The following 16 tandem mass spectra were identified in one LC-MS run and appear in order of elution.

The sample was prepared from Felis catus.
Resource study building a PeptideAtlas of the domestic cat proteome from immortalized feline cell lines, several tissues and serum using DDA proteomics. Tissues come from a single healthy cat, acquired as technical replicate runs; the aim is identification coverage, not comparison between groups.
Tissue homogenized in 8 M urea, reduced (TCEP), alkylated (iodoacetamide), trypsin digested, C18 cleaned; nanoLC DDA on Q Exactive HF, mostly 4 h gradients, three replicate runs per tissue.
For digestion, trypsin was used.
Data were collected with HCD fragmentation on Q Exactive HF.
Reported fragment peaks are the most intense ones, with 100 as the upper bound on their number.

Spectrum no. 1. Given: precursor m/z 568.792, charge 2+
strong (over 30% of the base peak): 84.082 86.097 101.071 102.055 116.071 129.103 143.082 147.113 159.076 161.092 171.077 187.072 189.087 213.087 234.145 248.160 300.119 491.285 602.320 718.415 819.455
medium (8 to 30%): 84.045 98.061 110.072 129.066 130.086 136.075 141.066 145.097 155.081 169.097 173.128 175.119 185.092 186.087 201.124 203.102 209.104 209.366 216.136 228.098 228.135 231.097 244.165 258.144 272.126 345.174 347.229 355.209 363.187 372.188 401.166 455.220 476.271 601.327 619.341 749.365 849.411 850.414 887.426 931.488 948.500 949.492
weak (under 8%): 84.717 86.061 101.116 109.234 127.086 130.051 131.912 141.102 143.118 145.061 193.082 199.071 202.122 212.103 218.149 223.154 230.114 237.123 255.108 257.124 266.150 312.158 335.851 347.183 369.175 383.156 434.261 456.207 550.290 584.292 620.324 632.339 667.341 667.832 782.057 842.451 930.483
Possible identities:
1) STETVQGSISK	0.99
Mods: none; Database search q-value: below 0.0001; Precursor neutral mass: 1135.569 Da
Ion assignments: y1 = 147.11, y2 = 234.15, y3 = 347.23, y4 = 434.26, y5 = 491.29, y6 = 619.34, y7 = 718.42, y8 = 819.46, y9 = 948.50, b2 = 189.09, y1-H2O = 129.10, y1-NH3 = 130.09, y2-H2O = 216.14, y6-H2O = 601.33, y6-NH3 = 602.32, y9-H2O = 930.48, b2-H2O = 171.08, b3-H2O = 300.12, b4-H2O = 401.17, a2 = 161.09, internal-GSI = 258.14, internal-GSIS = 345.17, internal-VQGS = 372.19, imm E-H2O = 84.05, imm K-NH3 = 84.08, imm L/I = 86.10, imm Q = 101.07, imm E = 102.06

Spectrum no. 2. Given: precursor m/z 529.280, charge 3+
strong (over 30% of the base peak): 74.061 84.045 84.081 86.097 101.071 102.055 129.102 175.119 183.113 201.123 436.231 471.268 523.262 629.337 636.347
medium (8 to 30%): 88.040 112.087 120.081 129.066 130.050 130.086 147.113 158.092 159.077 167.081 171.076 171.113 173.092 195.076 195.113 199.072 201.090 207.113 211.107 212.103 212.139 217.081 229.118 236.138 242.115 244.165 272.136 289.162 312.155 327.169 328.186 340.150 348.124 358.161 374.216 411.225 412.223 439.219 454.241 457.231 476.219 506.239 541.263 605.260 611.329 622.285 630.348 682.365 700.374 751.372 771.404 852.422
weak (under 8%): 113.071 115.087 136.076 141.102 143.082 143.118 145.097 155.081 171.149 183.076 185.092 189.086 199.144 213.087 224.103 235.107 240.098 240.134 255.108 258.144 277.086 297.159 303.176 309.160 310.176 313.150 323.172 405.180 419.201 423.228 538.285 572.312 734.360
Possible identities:
1) EVEVVASTAAGTPAQR	0.99
Mods: none; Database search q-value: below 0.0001; Precursor neutral mass: 1584.818 Da
Ion assignments: y1 = 175.12, y2 = 303.18, y3 = 374.22, y4 = 471.27, y4^2+ = 236.14, y5 = 572.31, y6 = 629.34, y7 = 700.37, y8 = 771.40, b2 = 229.12, b3 = 358.16, b4 = 457.23, y1-NH3 = 158.09, y4-NH3 = 454.24, y6-H2O = 611.33, y7-H2O = 682.37, b2-H2O = 211.11, b3-H2O = 340.15, b4-H2O = 439.22, b5-H2O = 538.29, a1 = 102.06, a2 = 201.12, internal-VAS-H2O = 240.13, internal-VAS = 258.14, internal-VEV-H2O = 310.18, internal-AGTP = 327.17, internal-VEV = 328.19, imm T = 74.06, imm E-H2O = 84.05, imm Q = 101.07, imm R-NH3 = 112.09
Probably mixed in: KM(+15.99)EAEQTDLSFNR, charge 3, m/z 528.92; its peaks: y2 = 289.16, b3 = 405.18, y3 = 436.23, b4 = 476.22, y4 = 523.26, b5 = 605.26, y5 = 636.35, y6 = 751.37, y7 = 852.42

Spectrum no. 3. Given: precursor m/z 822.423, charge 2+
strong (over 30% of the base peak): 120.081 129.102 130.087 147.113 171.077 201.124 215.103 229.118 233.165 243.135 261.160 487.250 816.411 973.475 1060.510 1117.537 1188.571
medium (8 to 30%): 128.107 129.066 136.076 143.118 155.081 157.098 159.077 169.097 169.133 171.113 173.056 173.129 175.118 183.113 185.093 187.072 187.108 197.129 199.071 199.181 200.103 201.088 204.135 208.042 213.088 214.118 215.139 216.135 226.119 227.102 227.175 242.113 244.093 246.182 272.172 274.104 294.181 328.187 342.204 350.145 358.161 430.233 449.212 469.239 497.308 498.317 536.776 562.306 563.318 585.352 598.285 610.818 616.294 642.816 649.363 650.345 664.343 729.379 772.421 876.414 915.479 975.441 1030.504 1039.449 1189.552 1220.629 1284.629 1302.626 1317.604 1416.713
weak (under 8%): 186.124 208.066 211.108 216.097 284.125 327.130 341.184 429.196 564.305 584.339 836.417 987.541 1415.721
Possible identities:
1) EVLIESPPDYSAAPR	0.99
Mods: none; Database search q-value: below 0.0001; Precursor neutral mass: 1642.831 Da
Ion assignments: y1 = 175.12, y2 = 272.17, y6 = 664.34, y8 = 876.41, y9 = 973.48, y9^2+ = 487.25, y10 = 1060.51, y11 = 1189.55, y12 = 1302.63, y13 = 1415.72, b2 = 229.12, b3 = 342.20, b5 = 584.34, y12-H2O = 1284.63, y12-H2O^2+ = 642.82, b2-H2O = 211.11, a2 = 201.12, imm Y = 136.08, y13 13C = 1416.71
Probably mixed in: VDIEASDVSLEGPEGK, charge 2, m/z 822.90; its peaks: y1 = 147.11, y2 = 204.14, b2 = 215.10, b3 = 328.19, y4 = 430.23, y6 = 616.29, y7 = 729.38, y8 = 816.41, y9 = 915.48, y10 = 1030.50, y11 = 1117.54, y12 = 1188.57

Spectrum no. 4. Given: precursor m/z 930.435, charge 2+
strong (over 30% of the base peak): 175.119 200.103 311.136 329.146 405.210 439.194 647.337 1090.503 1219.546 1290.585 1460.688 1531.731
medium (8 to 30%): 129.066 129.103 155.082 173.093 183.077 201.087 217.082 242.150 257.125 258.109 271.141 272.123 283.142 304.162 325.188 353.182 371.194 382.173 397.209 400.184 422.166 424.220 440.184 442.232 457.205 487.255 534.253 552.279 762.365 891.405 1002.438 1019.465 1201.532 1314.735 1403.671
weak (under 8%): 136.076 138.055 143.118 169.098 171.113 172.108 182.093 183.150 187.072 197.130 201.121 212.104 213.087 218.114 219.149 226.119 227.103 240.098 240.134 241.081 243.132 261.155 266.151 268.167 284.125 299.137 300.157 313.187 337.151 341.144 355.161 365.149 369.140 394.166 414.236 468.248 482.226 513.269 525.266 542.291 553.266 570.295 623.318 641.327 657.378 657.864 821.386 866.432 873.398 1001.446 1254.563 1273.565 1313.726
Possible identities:
1) EAQAGLAEAQEDLETER	0.99
Mods: none; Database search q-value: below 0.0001; Precursor neutral mass: 1858.855 Da
Ion assignments: y1 = 175.12, y2 = 304.16, y3 = 405.21, y4 = 534.25, y5 = 647.34, y6 = 762.37, y7 = 891.41, y8 = 1019.47, y9 = 1090.50, y10 = 1219.55, y11 = 1290.59, y12 = 1403.67, y13 = 1460.69, y14 = 1531.73, b2 = 201.09, b3 = 329.15, b4 = 400.18, b5 = 457.21, b6 = 570.30, b7 = 641.33, y7-H2O = 873.40, y8-H2O = 1001.45, y8-NH3 = 1002.44, y10-H2O = 1201.53, y11-NH3 = 1273.57, y15-H2O^2+ = 821.39, b2-H2O = 183.08, b3-H2O = 311.14, b4-H2O = 382.17, b5-H2O = 439.19, b6-H2O = 552.28, b6-NH3 = 553.27, b7-H2O = 623.32, a2 = 173.09, a6 = 542.29, internal-AG = 129.07, internal-GL-CO = 143.12, internal-GL = 171.11, internal-AQ-CO = 172.11, internal-AQ = 200.10, internal-QE-H2O = 240.10, internal-AGL = 242.15, internal-LE = 243.13, internal-QAG = 257.13, internal-QE = 258.11, internal-AQA = 271.14, internal-AEA = 272.12, internal-AGLA = 313.19, internal-GLAE = 371.19

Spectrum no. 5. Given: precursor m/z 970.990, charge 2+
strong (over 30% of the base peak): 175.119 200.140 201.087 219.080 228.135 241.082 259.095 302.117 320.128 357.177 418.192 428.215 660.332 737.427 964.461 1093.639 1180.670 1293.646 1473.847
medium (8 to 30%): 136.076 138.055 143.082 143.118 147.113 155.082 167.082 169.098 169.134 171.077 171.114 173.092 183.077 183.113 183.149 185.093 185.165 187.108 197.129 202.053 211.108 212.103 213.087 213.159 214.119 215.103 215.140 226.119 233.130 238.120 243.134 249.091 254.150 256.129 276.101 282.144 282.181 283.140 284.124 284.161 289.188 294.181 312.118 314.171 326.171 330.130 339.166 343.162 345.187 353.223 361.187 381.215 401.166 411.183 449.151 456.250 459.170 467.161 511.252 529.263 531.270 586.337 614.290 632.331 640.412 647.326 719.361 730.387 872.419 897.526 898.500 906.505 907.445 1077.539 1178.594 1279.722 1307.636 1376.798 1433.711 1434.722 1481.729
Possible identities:
1) AAAFVTSPPINPDPTTADR	0.90
Mods: none; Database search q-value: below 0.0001; Precursor neutral mass: 1939.965 Da
Ion assignments: y1 = 175.12, y6 = 660.33, y8 = 872.42, y12 = 1293.65, y12^2+ = 647.33, y14 = 1481.73, b2 = 143.08, b3 = 214.12, b4 = 361.19
Probably mixed in: EAEEIANGM(+15.99)IEAAKPVYTQDC(+57.02)PLAAAK, charge 3, m/z 969.47; its peaks: y1 = 147.11, b2 = 201.09, y3 = 289.19, b3 = 330.13, b4 = 459.17, y13 = 1433.71

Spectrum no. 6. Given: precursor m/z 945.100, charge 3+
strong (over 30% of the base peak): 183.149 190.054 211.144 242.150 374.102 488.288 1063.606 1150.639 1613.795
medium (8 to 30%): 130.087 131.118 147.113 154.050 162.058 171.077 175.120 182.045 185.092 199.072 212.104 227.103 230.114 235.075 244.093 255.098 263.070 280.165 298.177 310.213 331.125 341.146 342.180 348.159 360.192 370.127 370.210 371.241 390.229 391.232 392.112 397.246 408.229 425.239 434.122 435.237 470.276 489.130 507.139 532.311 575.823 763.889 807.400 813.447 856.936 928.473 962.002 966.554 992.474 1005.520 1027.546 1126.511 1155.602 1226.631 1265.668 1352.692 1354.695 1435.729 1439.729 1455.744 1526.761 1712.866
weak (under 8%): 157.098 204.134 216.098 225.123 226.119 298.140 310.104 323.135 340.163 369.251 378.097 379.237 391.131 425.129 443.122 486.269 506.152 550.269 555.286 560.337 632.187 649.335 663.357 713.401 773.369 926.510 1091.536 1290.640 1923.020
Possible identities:
1) (+42.01)-M(+15.99)EDM(+15.99)DQSPLVSSSSDSPPRPQPPFK	0.99
Mods: acetylation on the N-terminus, oxidation on M1 and oxidation on M4; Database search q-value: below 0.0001; Precursor neutral mass: 2832.278 Da
Ion assignments: y1 = 147.11, y3 = 391.23, y4 = 488.29, y6 = 713.40, y8 = 966.55, y9 = 1063.61, y9^2+ = 532.31, y10 = 1150.64, y10^2+ = 575.82, y11 = 1265.67, y12 = 1352.69, y13 = 1439.73, y14 = 1526.76, y14^2+ = 763.89, y15 = 1613.80, y15^2+ = 807.40, y16 = 1712.87, y16^2+ = 856.94, y18^2+ = 962.00, y19^2+ = 1005.52, b1 = 190.05, b3 = 434.12, y1-NH3 = 130.09, y4-H2O = 470.28, b2-CH4SO = 255.10, b3-CH4SO = 370.13, b5-CH4SO = 632.19, a1 = 162.06, internal-SP-CO = 157.10, internal-PL-CO = 183.15, internal-SP = 185.09, internal-PL = 211.14, internal-QS = 216.10, internal-PQ = 226.12, internal-DM(+15.99)-CO = 235.08, internal-DQ = 244.09, internal-DM(+15.99) = 263.07, internal-SPL-H2O = 280.17, internal-SPL = 298.18, internal-PLV = 310.21, internal-DQS = 331.13, internal-PPF = 342.18, internal-EDM(+15.99)-H2O = 374.10, internal-DM(+15.99)D = 378.10, internal-M(+15.99)DQ = 391.13, internal-EDM(+15.99) = 392.11, internal-SPLV = 397.25, internal-EDM(+15.99)D = 507.14
Probably mixed in: LQQTQAQVDEVVDIM(+15.99)R, charge 2, m/z 944.98; its peaks: y1 = 175.12, b2 = 242.15, b3 = 370.21, y3 = 435.24, y4 = 550.27, y5 = 649.34, y8 = 992.47, y9 = 1091.54, y11 = 1290.64

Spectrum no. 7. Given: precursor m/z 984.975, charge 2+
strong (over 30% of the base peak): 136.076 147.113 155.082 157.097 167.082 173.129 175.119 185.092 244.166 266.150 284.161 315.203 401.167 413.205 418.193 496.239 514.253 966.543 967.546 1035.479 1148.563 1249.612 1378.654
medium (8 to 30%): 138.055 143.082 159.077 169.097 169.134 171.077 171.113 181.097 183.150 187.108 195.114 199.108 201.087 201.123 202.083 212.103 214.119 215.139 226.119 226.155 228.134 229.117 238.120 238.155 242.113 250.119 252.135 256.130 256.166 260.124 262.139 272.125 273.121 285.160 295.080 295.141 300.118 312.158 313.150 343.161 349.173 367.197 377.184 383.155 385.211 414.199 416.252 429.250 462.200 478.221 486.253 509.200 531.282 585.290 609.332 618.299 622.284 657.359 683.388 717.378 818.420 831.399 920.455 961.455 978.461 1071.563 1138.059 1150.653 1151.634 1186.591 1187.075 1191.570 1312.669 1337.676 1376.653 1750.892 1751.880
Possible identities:
1) TGTYGISM(+15.99)ADVDLNVTAPK	0.90
Mods: oxidation on M8; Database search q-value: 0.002; Precursor neutral mass: 1967.935 Da
Ion assignments: y1 = 147.11, y2 = 244.17, y3 = 315.20, y4 = 416.25, y10 = 1071.56, b2 = 159.08, b3 = 260.12, y2-H2O = 226.16, y13-CH4SO = 1312.67, b3-H2O = 242.11, b5-H2O = 462.20, imm Y = 136.08

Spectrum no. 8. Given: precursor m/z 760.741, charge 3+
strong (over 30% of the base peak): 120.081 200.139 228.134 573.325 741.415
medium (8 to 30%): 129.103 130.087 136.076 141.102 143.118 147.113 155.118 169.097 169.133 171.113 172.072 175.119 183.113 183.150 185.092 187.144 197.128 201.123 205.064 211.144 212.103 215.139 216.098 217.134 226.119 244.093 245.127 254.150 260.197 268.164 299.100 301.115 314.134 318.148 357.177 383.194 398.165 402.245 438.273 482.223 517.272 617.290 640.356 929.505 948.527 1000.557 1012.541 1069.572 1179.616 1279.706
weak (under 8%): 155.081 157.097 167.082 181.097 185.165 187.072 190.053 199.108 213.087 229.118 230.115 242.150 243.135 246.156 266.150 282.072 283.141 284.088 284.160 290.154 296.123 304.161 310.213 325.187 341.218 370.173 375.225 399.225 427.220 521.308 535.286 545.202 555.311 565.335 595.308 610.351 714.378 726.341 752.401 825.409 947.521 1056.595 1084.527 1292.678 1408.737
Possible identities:
1) NGESQPLVQTAVTTIPAPTDLK	0.90
Mods: none; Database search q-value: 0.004; Precursor neutral mass: 2279.201 Da
Ion assignments: y1 = 147.11, y2 = 260.20, y3 = 375.23, y5 = 573.33, y7 = 741.42, y10 = 1056.60, b2 = 172.07, b3 = 301.12, b7 = 726.34, b8 = 825.41, y1-H2O = 129.10, y1-NH3 = 130.09, y5-H2O = 555.31, b3-NH3 = 284.09

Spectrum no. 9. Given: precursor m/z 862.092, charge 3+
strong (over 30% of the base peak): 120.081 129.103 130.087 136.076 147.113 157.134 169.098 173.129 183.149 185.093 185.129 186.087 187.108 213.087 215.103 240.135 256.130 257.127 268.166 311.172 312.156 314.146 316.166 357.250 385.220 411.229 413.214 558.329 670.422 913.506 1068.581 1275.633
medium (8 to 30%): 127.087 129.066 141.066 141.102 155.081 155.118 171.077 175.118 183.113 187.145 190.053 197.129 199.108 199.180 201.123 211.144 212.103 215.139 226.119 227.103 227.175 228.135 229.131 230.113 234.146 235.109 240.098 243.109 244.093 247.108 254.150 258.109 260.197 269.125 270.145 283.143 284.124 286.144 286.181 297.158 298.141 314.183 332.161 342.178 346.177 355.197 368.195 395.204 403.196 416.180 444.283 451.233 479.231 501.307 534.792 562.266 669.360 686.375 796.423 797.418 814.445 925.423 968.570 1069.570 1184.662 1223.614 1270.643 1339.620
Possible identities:
1) AGGAGVPAFYTSTGYGTLVQQGGSPIK	0.90
Mods: none; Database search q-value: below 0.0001; Precursor neutral mass: 2583.254 Da
Ion assignments: y1 = 147.11, y2 = 260.20, y3 = 357.25, y4 = 444.28, y5 = 501.31, y6 = 558.33, y7 = 686.38, y8 = 814.45, y9 = 913.51, y12 = 1184.66, b2 = 129.07, b3 = 186.09, b4 = 257.13, b5 = 314.15, b6 = 413.21, y1-H2O = 129.10, y1-NH3 = 130.09, y7-NH3 = 669.36, y8-H2O = 796.42, y8-NH3 = 797.42, b6-H2O = 395.20, a4 = 229.13, a6 = 385.22, internal-AGV = 228.14, internal-QGG = 243.11, internal-GVP = 254.15, internal-VPA = 268.17, internal-PAF = 316.17, internal-GSPI = 355.20, internal-PAFY = 479.23, imm F = 120.08, imm Y = 136.08

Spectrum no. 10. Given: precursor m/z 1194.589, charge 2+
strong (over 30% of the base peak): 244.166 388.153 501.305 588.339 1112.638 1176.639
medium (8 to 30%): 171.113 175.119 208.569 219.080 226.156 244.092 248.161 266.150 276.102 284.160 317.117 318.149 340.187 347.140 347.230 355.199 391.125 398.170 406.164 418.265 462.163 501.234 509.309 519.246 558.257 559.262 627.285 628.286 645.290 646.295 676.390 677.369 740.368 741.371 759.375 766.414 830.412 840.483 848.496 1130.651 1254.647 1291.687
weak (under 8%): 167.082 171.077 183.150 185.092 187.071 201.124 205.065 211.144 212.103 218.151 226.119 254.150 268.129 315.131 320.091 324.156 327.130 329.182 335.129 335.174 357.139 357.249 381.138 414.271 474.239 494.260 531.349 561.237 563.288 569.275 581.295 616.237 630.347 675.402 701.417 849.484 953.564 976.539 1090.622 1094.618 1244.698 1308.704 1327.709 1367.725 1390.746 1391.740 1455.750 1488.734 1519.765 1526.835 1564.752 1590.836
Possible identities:
1) M(+15.99)GDEGGESELLGEDLPLEPSVAK	0.90
Mods: oxidation on M1; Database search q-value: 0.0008; Precursor neutral mass: 2387.163 Da
Ion assignments: y2 = 218.15, y5 = 501.31, y6 = 630.35, y8 = 840.48, y9 = 953.56, y12 = 1254.65, y13 = 1367.73, b2 = 205.07, b3 = 320.09, y2-NH3 = 201.12

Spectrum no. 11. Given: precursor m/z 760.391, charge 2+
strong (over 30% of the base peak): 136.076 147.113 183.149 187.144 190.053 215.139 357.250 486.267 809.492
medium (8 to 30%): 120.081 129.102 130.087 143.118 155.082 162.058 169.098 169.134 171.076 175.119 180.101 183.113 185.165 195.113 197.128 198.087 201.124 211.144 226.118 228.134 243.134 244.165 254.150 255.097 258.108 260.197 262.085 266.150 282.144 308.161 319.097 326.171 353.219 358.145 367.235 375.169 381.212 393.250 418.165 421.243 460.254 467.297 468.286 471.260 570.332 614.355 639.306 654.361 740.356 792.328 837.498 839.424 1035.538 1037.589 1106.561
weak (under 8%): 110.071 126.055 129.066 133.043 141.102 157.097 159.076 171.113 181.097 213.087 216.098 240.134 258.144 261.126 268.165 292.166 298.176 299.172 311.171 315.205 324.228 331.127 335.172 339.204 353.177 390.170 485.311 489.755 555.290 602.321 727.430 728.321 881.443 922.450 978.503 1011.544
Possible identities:
1) (-17.03)-QVPILM(+15.99)VTSGGYQK	0.90
Mods: cyclisation to pyroglutamate on the N-terminus and oxidation on M6; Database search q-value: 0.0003; Precursor neutral mass: 1518.767 Da
Ion assignments: y1 = 147.11, y6 = 639.31, y7 = 740.36, y8 = 839.42, b3 = 308.16, b4 = 421.24, y1-H2O = 129.10, y1-NH3 = 130.09, y2-NH3 = 258.14, y10-CH4SO = 1035.54, a2 = 183.11, a4 = 393.25, imm Y = 136.08

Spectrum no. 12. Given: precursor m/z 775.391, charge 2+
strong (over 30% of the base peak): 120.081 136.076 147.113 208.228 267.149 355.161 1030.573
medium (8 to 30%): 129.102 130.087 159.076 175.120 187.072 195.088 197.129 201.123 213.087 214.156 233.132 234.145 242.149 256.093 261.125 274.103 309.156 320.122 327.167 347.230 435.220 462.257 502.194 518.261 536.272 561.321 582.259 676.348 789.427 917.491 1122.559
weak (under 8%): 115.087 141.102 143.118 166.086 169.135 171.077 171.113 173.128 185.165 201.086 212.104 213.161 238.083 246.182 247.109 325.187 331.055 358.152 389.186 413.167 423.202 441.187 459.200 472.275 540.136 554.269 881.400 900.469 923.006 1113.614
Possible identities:
1) EGSVM(+15.99)LQIDVDTVK	0.99
Mods: oxidation on M5; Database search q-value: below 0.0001; Precursor neutral mass: 1548.767 Da
Ion assignments: y1 = 147.11, y2 = 246.18, y3 = 347.23, y4 = 462.26, y5 = 561.32, y6 = 676.35, y7 = 789.43, y8 = 917.49, y9 = 1030.57, b2 = 187.07, b3 = 274.10, y1-H2O = 129.10, y1-NH3 = 130.09, y8-NH3 = 900.47, y10-CH4SO = 1113.61, b3-H2O = 256.09, b4-H2O = 355.16, b5-H2O = 502.19, a2 = 159.08, internal-M(+15.99)LQ = 389.19

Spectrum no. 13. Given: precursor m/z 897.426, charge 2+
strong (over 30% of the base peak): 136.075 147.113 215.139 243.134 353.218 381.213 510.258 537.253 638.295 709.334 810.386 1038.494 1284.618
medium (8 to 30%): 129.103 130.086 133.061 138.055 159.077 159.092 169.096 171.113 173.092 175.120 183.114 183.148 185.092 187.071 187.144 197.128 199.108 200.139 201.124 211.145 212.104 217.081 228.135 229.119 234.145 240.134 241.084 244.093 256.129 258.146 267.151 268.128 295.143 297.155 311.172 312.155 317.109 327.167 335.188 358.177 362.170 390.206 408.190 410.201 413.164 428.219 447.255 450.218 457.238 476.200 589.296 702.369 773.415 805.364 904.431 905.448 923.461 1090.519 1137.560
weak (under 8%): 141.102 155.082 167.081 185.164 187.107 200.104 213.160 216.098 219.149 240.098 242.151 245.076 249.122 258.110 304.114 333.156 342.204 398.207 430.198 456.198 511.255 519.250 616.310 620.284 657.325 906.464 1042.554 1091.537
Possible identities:
1) (-17.03)-QGVLEFVDITATSDTSK	0.90
Mods: cyclisation to pyroglutamate on the N-terminus; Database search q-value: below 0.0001; Precursor neutral mass: 1792.837 Da
Ion assignments: y1 = 147.11, y2 = 234.15, y3 = 335.19, y4 = 450.22, y5 = 537.25, y6 = 638.30, y7 = 709.33, y8 = 810.39, y9 = 923.46, y10 = 1038.49, y11 = 1137.56, y12 = 1284.62, b3 = 268.13, b4 = 381.21, b5 = 510.26, b6 = 657.33, y1-H2O = 129.10, y1-NH3 = 130.09, y5-H2O = 519.25, y6-H2O = 620.28, y9-H2O = 905.45, a3 = 240.13, a4 = 353.22, internal-TSD = 304.11, internal-VLE = 342.20, internal-FVD = 362.17

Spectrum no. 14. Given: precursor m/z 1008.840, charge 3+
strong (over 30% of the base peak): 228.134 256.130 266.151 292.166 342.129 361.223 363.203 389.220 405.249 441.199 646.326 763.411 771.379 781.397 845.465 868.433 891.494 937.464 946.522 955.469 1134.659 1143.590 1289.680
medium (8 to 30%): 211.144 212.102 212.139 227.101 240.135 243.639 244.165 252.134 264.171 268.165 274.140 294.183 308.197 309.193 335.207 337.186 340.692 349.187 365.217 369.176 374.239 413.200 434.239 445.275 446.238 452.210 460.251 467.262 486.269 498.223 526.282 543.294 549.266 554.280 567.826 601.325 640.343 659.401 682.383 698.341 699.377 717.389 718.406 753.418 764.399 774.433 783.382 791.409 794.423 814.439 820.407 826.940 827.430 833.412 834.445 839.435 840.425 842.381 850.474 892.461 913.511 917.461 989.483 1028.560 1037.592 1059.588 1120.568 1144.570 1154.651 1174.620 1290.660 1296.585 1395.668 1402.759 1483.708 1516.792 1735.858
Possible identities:
1) KEPVGDESIPEDVLNLDDLTADTLANLK	0.99
Mods: none; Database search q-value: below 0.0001; Precursor neutral mass: 3023.498 Da
Ion assignments: y3 = 374.24, y4 = 445.28, y6 = 659.40, y7 = 774.43, y8 = 845.47, y9 = 946.52, y10 = 1059.59, y11 = 1174.62, y12 = 1289.68, y13 = 1402.76, y14 = 1516.79, b8 = 842.38, b9 = 955.47, b12 = 1296.59, b13 = 1395.67, b13^2+ = 698.34, b16 = 1735.86, b16^2+ = 868.43, b2-H2O = 240.14, b3-H2O = 337.19, b7-H2O^2+ = 369.18, b9-H2O = 937.46, internal-PED = 342.13, internal-PEDV = 441.20, internal-PEDVL = 554.28

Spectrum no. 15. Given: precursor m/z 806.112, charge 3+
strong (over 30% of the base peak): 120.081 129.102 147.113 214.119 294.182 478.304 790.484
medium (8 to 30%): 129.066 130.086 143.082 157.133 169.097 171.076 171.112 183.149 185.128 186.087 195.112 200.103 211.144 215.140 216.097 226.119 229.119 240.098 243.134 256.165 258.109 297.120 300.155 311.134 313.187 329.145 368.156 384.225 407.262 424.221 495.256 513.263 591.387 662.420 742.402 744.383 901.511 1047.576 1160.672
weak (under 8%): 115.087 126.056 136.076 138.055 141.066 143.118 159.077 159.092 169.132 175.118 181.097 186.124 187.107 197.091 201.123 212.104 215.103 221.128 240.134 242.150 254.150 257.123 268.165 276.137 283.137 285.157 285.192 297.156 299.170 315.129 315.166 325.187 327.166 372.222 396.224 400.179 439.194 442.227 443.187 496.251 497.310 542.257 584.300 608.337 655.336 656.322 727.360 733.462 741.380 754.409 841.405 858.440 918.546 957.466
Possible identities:
1) VNTSSALANVDLALEQGAALALFK	0.99
Mods: none; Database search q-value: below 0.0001; Precursor neutral mass: 2415.314 Da
Ion assignments: y1 = 147.11, y2 = 294.18, y3 = 407.26, y4 = 478.30, y5 = 591.39, y6 = 662.42, y7 = 733.46, y8 = 790.48, y9 = 918.55, y10 = 1047.58, y11 = 1160.67, b2 = 214.12, b3 = 315.17, b8 = 744.38, b9 = 858.44, y1-H2O = 129.10, y1-NH3 = 130.09, y9-NH3 = 901.51, b2-NH3 = 197.09, b3-H2O = 297.16, b6-H2O = 542.26, b7-H2O = 655.34, b7-NH3 = 656.32, b8-NH3 = 727.36, b9-NH3 = 841.41, a2 = 186.12, internal-GAA = 200.10, internal-ALA = 256.17, internal-QGA = 257.12, internal-ANV = 285.16, internal-EQG-H2O = 297.12, internal-LAN = 299.17, internal-DLA = 300.16, internal-GAAL = 313.19, internal-EQG = 315.13, internal-NVD = 329.15, imm F = 120.08

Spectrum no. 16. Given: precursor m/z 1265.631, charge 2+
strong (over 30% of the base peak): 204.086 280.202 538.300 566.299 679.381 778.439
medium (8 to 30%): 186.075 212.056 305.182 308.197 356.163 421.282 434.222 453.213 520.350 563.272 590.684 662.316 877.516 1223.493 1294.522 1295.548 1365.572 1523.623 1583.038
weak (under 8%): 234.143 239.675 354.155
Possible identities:
1) QFPPILVVLASAASEDDDVEEASK	0.90
Mods: none; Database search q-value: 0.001; Precursor neutral mass: 2529.247 Da
Ion assignments: y2 = 234.14, y3 = 305.18, y4 = 434.22, y5 = 563.27, y11 = 1223.49, y12 = 1294.52, y13 = 1365.57, y15 = 1523.62, b3-NH3 = 356.16, b4-NH3 = 453.21, b5-NH3 = 566.30, b6-NH3 = 679.38, b7-NH3 = 778.44, b8-NH3 = 877.52, internal-PPI = 308.20, internal-PPIL = 421.28, internal-PPILV = 520.35